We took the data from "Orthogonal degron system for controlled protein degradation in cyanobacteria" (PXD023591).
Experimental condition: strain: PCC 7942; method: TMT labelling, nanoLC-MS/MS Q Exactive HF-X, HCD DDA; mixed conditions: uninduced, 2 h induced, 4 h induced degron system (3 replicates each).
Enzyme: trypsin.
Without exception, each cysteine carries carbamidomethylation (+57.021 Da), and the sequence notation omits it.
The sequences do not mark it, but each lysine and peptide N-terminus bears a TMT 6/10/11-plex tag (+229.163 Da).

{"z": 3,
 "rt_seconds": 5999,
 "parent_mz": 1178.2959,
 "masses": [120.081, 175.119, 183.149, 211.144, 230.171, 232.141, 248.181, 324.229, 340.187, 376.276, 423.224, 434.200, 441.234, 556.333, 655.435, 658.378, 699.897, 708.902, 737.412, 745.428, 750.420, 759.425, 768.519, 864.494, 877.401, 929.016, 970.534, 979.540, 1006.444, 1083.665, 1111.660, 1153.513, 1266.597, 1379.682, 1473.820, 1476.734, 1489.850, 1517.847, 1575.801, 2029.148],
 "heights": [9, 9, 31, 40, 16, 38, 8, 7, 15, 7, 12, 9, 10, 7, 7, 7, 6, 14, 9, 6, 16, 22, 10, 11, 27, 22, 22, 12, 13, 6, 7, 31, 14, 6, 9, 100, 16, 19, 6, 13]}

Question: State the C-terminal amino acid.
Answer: Arginine, written R.

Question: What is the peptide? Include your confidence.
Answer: RLWQQGIFGTTPLETVPLIFEGGSIESDGR (near certain, 99%)

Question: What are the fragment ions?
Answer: 175.119 -> y1, 232.141 -> y2, 434.200 -> y4, 877.401 -> y9, 1006.444 -> y10, 1153.513 -> y11, 1266.597 -> y12, 1379.682 -> y13, 1476.734 -> y14, 1575.801 -> y15, 1111.660 -> b7, 556.333 -> b7++, 658.378 -> b9++, 708.902 -> b10++, 1517.847 -> b11, 759.425 -> b11++, 864.494 -> b13++, 929.016 -> b14++, 979.540 -> b15++, 699.897 -> b10-H2O++, 750.420 -> b11-H2O++, 970.534 -> b15-H2O++, 1083.665 -> a7, 1489.850 -> a11, 183.149 -> int. PL-CO, 211.144 -> int. PL, 324.229 -> int. PLI, 340.187 -> int. PLE, 441.234 -> int. TPLE, 120.081 -> imm(F), 230.171 -> intact tag

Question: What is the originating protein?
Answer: Agmatine deiminase (Synpcc7942_2402, Q31KI7), residues 159 to 188.